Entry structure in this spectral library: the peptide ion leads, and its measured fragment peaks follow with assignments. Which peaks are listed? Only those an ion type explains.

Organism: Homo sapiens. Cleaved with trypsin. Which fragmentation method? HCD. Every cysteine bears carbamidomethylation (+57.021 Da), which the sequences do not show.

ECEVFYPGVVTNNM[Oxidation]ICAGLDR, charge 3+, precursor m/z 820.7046
120.081=23 <immonium F>,129.065=22 <int(AG)>,136.075=35 <immonium Y>
155.081=38 <int(PG)>,175.118=59 <y1>,254.149=74 <int(PGV)>
272.069=53 <b2-H2O>,290.079=37 <b2>,290.145=27 <y2>
353.217=26 <int(PGVV)>,401.111=66 <b3-H2O>,403.228=16 <y3>
419.122=25 <b3>,460.250=60 <y4>,500.179=51 <b4-H2O>
518.190=21 <b4>,531.287=45 <y5>,647.247=17 <b5-H2O>
665.258=17 <b5>,691.317=100 <y6>,804.400=74 <y7>
808.379=21 <y15-NH3++>,816.892=44 <y15++>,828.320=29 <b6>
951.436=22 <y8>,1065.479=18 <y9>,1179.521=23 <y10>
1280.567=31 <y11>
ID confidence: 0.99

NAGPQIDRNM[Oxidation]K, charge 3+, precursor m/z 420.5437
101.071=32 <immonium Q>,129.103=76 <y1-H2O>,130.087=40 <y1-NH3>
147.113=51 <y1>,158.093=100 <a2>,169.061=25 <b2-NH3>
186.088=50 <b2>,226.119=30 <int(AGP)>,339.843=22 <y8+++>
452.222=22 <y7-NH3++>,477.263=47 <y8-CH4SO++>,505.774=84 <y9-CH4SO++>
509.262=70 <y8++>,537.773=86 <y9++>,546.283=27 <y4-H2O>
564.289=21 <y4>,573.293=29 <y10++>,679.324=23 <y5>
728.405=20 <y6-CH4SO>,792.404=36 <y6>
ID confidence: 0.99